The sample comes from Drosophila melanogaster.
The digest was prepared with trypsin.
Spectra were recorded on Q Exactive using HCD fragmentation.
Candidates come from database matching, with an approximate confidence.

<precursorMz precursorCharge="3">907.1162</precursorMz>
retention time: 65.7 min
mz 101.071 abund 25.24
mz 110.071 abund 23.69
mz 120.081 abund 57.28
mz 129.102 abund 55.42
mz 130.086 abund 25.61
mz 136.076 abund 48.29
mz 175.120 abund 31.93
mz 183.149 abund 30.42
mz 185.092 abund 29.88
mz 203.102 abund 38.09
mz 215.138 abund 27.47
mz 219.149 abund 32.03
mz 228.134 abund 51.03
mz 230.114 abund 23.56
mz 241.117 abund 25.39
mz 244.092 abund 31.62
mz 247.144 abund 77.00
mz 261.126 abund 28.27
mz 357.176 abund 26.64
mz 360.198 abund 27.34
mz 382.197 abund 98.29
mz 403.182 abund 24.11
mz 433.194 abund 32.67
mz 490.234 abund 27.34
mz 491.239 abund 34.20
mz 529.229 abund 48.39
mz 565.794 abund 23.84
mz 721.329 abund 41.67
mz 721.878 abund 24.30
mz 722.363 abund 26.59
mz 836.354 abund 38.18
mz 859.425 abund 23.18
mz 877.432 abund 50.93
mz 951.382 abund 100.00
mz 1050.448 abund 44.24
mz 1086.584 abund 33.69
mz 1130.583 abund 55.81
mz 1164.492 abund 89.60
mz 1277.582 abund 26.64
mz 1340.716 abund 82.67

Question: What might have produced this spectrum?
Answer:
1. TTEAFKPTPILNEINVDDTEMGQR (prob. 99%)

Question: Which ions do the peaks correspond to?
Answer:
y8: 951.382
y10: 1164.492
Imm-F: 120.081
LN internal: 228.134
y9: 1050.448
y6: 721.329
y7: 836.354
b2: 203.102
y4: 491.239
b10: 1086.584
y1: 175.120
NE internal: 244.092
b2-H2O: 185.092
y3: 360.198
LNE internal: 357.176
y11: 1277.582
Imm-Q: 101.071
b13^2+: 721.878
b4: 403.182
b8-NH3: 859.425

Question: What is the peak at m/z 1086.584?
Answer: m/z 1086.584: b10, the first 10 residues (TTEAFKPTPI), charge 1+.

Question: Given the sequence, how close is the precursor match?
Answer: m/z calculated: 907.1130. Resulting error: +3.6 ppm.

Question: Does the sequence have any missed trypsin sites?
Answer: The peptide contains none.